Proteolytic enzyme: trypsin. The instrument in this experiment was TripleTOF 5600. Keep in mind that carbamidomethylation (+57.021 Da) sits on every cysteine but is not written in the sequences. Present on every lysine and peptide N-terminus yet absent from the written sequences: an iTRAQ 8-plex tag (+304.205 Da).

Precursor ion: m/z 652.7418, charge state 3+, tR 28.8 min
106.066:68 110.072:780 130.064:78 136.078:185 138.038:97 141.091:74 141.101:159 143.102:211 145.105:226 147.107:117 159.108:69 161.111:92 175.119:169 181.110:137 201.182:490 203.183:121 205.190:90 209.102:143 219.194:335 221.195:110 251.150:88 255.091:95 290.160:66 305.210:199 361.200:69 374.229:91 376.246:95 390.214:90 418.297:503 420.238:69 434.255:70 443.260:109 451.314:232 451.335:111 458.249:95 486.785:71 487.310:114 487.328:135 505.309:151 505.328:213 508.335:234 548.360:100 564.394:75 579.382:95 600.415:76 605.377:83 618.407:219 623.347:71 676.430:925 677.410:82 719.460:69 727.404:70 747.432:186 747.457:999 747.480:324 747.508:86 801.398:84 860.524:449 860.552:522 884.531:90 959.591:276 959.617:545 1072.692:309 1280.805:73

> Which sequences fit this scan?
LSIEIVIHAPAGK [very high]

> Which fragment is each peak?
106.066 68 ?
110.072 780 immonium H
130.064 78 ?
136.078 185 ?
138.038 97 ?
141.091 74 ?
141.101 159 ?
143.102 211 ?
145.105 226 ?
147.107 117 ?
159.108 69 ?
161.111 92 ?
175.119 169 ?
181.110 137 internal HA-CO
201.182 490 ?
203.183 121 ?
205.190 90 ?
209.102 143 internal HA
219.194 335 ?
221.195 110 ?
251.150 88 internal IH
255.091 95 ?
290.160 66 ?
305.210 199 ?
361.200 69 ?
374.229 91 ?
376.246 95 ?
390.214 90 ?
418.297 503 b1
420.238 69 ?
434.255 70 y6-NH3²⁺
443.260 109 ?
451.314 232 y1
451.335 111 ?
458.249 95 ?
486.785 71 ?
487.310 114 b2-H2O
487.328 135 ?
505.309 151 ?
505.328 213 b2
508.335 234 y2
548.360 100 ?
564.394 75 ?
579.382 95 y3
600.415 76 ?
605.377 83 b8²⁺
618.407 219 b3
623.347 71 ?
676.430 925 y4
677.410 82 ?
719.460 69 a4
727.404 70 ?
747.432 186 ?
747.457 999 b4
747.480 324 ?
747.508 86 ?
801.398 84 ?
860.524 449 ?
860.552 522 b5
884.531 90 y6
959.591 276 ?
959.617 545 b6
1072.692 309 b7
1280.805 73 b9

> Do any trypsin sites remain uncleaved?
No.

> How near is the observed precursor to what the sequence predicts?
The theoretical m/z is 652.7416, which gives an error of +0.3 ppm.